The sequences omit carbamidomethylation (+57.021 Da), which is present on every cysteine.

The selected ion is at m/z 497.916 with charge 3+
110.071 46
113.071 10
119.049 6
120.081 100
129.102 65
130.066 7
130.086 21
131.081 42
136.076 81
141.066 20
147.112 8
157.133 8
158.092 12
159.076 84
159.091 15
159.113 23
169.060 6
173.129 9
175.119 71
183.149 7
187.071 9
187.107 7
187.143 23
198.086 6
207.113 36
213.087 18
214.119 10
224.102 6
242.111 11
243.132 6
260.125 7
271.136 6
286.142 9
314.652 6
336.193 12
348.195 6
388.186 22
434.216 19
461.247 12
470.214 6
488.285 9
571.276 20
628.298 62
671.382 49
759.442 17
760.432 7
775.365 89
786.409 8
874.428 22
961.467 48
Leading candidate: TGTGTLSVFGHQMR, firm
Mods: none
Chemical formula: C63H102N20O20S
Measured neutral mass: 1490.726 Da
Residues whose order the peaks leave open: T1-G2, G4-L6, Q12-M13
Fragment matches:
imm. H	110.071
imm. F	120.081
a2	131.081
b2-H2O	141.066
y1-NH3	158.092
b2	159.076
internal-SV-CO	159.113
y1	175.119
internal-SV	187.107
b3-H2O	242.111
b3	260.125
y4(2+)	286.142
y5(2+)	314.652
y6(2+)	388.186
y3	434.216
internal-FGHQ	470.214
y4	571.276
y5	628.298
y6	775.365
y7	874.428
y8	961.467

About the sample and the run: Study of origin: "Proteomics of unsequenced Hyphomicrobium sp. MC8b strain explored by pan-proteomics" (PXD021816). Sample species: Hyphomicrobium sp. MC8b. Experimental condition: strain: MC8b; material: cells; medium: mineral minimal medium; time: exponential phase; genome: PRJEB40967. Digest: trypsin. The instrument in this experiment was Q Exactive HF.